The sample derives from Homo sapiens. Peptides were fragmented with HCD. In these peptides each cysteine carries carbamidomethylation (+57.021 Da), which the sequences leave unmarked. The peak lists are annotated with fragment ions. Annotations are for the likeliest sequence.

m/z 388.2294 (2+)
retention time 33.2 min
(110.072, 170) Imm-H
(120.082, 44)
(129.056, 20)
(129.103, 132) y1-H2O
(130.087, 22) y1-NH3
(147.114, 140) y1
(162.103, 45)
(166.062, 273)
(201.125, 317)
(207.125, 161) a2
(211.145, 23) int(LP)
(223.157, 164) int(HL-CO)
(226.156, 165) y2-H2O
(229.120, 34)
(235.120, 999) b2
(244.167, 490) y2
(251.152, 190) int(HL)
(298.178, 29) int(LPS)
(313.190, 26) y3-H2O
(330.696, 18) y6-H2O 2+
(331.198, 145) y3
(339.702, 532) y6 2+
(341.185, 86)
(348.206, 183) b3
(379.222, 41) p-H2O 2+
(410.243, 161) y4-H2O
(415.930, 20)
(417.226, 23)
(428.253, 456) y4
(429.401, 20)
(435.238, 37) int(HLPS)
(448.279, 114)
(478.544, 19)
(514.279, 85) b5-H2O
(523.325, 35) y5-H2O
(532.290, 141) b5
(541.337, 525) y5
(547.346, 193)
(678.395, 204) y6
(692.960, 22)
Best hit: PHLPSPK, near certain, 99%
Monoisotopic mass: 774.4388 Da | Mass error: +7.0 ppm | Matched intensity: 81% | Bonds covered: 6 of 6 | Protein's organism: Homo sapiens | Residues the ladder does not order: none